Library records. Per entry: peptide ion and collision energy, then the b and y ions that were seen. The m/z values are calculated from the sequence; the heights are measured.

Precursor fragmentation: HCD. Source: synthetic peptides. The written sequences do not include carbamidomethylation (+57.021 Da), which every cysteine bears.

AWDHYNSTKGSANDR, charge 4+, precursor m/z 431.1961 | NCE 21
175.119;0.031 = y1
255.608;0.006 = b4 2+
258.124;0.125 = b2
290.146;0.009 = y2
337.140;0.007 = b5 2+
374.191;0.009 = y7 2+
394.162;0.010 = b6 2+
404.189;0.022 = y3
404.858;0.023 = y11 3+
424.715;0.006 = y8 2+
450.545;0.066 = y12 3+
468.231;0.064 = y9 2+
475.226;0.024 = y4
488.887;1.000 = y13 3+
510.210;0.010 = b4
525.252;0.065 = y10 2+
550.913;0.802 = y14 3+
562.258;0.008 = y5
606.784;0.056 = y11 2+
619.279;0.060 = y6
624.276;0.007 = b11 2+
675.313;0.016 = y12 2+
732.827;0.026 = y13 2+
747.374;0.006 = y7

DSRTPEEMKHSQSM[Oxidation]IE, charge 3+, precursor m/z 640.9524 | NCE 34
148.060;1.000 = y1
203.066;0.056 = b2
230.611;0.013 = b4 2+
261.145;0.461 = y2
279.138;0.084 = b5 2+
343.659;0.072 = b6 2+
359.167;0.146 = b3
408.180;0.115 = y3
408.180;0.115 = b7 2+
460.215;0.170 = b4
553.752;0.043 = y9 2+
606.277;0.072 = b10 2+
649.793;0.141 = b11 2+
686.310;0.240 = b6
713.823;0.162 = b12 2+
757.339;0.269 = b13 2+
781.845;0.040 = y13 2+
815.353;0.310 = b7
830.856;0.417 = b14 2+
887.398;0.053 = b15 2+
946.393;0.110 = b8
1074.488;0.109 = b9

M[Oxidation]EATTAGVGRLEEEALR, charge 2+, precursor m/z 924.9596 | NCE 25
175.119;0.513 = y1
277.085;0.059 = b2
359.240;0.481 = y3
488.283;0.470 = y4
617.325;0.336 = y5
700.878;0.059 = y13 2+
781.362;0.083 = b15 2+
786.921;1.000 = y15 2+
859.452;0.084 = y7
1232.594;0.105 = b12
1361.637;0.242 = b13
1490.679;0.087 = b14
1674.800;0.215 = b16

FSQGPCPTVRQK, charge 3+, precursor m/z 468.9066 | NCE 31
147.113;0.220 = y1
235.108;0.185 = b2
364.724;0.277 = y6 2+
420.188;0.074 = b4
431.272;0.110 = y3
444.740;0.158 = y7 2+
493.266;0.407 = y8 2+
521.777;0.966 = y9 2+
585.806;0.263 = y10 2+
629.322;0.633 = y11 2+
728.441;1.000 = y6
888.472;0.119 = y7
1042.546;0.098 = y9